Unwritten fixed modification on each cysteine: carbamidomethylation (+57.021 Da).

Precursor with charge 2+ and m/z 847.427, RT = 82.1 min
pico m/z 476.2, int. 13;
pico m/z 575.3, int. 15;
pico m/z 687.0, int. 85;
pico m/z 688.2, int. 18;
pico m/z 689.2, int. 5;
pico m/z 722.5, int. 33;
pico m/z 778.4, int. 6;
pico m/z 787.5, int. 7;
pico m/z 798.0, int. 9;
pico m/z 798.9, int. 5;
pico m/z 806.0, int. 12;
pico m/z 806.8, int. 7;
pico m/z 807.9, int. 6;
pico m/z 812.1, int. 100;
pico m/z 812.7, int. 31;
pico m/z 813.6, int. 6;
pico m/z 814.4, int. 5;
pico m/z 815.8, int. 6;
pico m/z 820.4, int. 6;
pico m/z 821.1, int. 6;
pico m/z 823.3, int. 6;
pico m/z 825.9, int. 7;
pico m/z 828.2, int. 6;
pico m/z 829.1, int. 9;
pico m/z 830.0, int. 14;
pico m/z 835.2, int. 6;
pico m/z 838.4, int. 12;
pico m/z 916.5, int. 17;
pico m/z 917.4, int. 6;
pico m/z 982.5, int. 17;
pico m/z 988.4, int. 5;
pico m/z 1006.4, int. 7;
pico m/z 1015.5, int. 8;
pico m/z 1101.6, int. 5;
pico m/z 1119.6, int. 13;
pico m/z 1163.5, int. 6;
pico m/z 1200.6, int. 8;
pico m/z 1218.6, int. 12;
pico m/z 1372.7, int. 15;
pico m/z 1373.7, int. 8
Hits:
#1 SYAPEMVEVLVDSVR (0.99)
Formula: C74H120N18O25S
Calculated mass: 1692.8393 Da
Intensity explained: 49%
Bonds covered: 8 of 14
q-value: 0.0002
Assignments:
pico m/z 476.2, int. 13 (y_4+);
pico m/z 575.3, int. 15 (y_5+);
pico m/z 687.0, int. 85 (y_12++);
pico m/z 688.2, int. 18 (?);
pico m/z 689.2, int. 5 (?);
pico m/z 722.5, int. 33 (y_13++);
pico m/z 778.4, int. 6 (b_7+);
pico m/z 787.5, int. 7 (y_7+);
pico m/z 798.0, int. 9 (?);
pico m/z 798.9, int. 5 (?);
pico m/z 806.0, int. 12 (?);
pico m/z 806.8, int. 7 (?);
pico m/z 807.9, int. 6 (?);
pico m/z 812.1, int. 100 (?);
pico m/z 812.7, int. 31 (?);
pico m/z 813.6, int. 6 (?);
pico m/z 814.4, int. 5 (?);
pico m/z 815.8, int. 6 (?);
pico m/z 820.4, int. 6 (?);
pico m/z 821.1, int. 6 (?);
pico m/z 823.3, int. 6 (?);
pico m/z 825.9, int. 7 (?);
pico m/z 828.2, int. 6 (?);
pico m/z 829.1, int. 9 (?);
pico m/z 830.0, int. 14 (?);
pico m/z 835.2, int. 6 (?);
pico m/z 838.4, int. 12 (parent-H2O++);
pico m/z 916.5, int. 17 (y_8+);
pico m/z 917.4, int. 6 (y_8+ 13C);
pico m/z 982.5, int. 17 (?);
pico m/z 988.4, int. 5 (b_9-H2O+);
pico m/z 1006.4, int. 7 (b_9+);
pico m/z 1015.5, int. 8 (y_9+);
pico m/z 1101.6, int. 5 (b_10-H2O+);
pico m/z 1119.6, int. 13 (b_10+);
pico m/z 1163.5, int. 6 (?);
pico m/z 1200.6, int. 8 (b_11-H2O+);
pico m/z 1218.6, int. 12 (b_11+);
pico m/z 1372.7, int. 15 (y_12+);
pico m/z 1373.7, int. 8 (y_12+ 13C)

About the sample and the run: Only two runs are present: one labelled as a control and one labelled 'PDSSalt', probably a salt treatment or a different sample type. The proteins were cleaved with trypsin. The spectra were recorded with CID fragmentation. Low-resolution MS/MS; allow 0.5 m/z on fragment masses.